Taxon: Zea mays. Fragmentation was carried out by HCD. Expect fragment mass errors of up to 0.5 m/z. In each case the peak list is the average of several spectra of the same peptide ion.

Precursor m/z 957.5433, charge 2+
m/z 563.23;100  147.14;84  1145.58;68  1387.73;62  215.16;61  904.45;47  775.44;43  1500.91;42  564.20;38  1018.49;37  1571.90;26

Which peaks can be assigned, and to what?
{"563.23": "y5", "147.14": "y1", "1145.58": "y10", "1387.73": "y12", "904.45": "y8", "775.44": "y7", "1500.91": "y13", "564.20": "y5 iso1", "1571.90": "y14"}

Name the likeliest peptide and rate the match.
KLTALLEQLEVISEAEK
ID confidence: confident, 99%

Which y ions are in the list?
y1, y5, y7, y8, y10, y12, y13 and y14.

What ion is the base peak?
The peak at m/z 563.23 belongs to y5, i.e. the last 5 residues (SEAEK), charge 1+.

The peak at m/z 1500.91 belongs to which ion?
Peak at m/z 1500.91, assigned y13: the last 13 residues (LLEQLEVISEAEK), charge 1+.